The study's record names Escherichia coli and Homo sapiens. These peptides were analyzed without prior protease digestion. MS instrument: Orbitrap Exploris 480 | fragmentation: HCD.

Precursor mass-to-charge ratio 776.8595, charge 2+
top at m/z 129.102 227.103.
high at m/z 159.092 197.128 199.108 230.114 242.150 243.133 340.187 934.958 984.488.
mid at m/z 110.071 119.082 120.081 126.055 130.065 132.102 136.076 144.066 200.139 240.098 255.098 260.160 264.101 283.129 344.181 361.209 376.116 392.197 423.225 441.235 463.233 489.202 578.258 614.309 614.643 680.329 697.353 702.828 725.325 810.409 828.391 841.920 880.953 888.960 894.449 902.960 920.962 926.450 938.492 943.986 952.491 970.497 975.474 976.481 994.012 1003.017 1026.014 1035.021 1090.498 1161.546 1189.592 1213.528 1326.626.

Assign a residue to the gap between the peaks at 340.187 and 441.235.
The gap comes to 101.048. The residue that fits is threonine (T), residue mass 101.048.

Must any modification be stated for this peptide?
None to report.

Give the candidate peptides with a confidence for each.
PELTQQMFDAKNM 99%

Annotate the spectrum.
120.081 = Imm-F, 199.108 = a2, 227.103 = b2, 264.101 = y2, 340.187 = b3, 344.181 = ELT internal, 392.197 = y3, 423.225 = b4-H2O, 441.235 = b4, 463.233 = y4, 578.258 = y5, 680.329 = b6-NH3, 697.353 = b6, 725.325 = y6, 828.391 = b7, 1090.498 = b9, 1213.528 = y10, 1326.626 = y11

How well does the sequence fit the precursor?
Referenced to the computed m/z of 776.8604, the error is -1.1 ppm.

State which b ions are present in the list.
b2, b3, b4, b6, b7 and b9.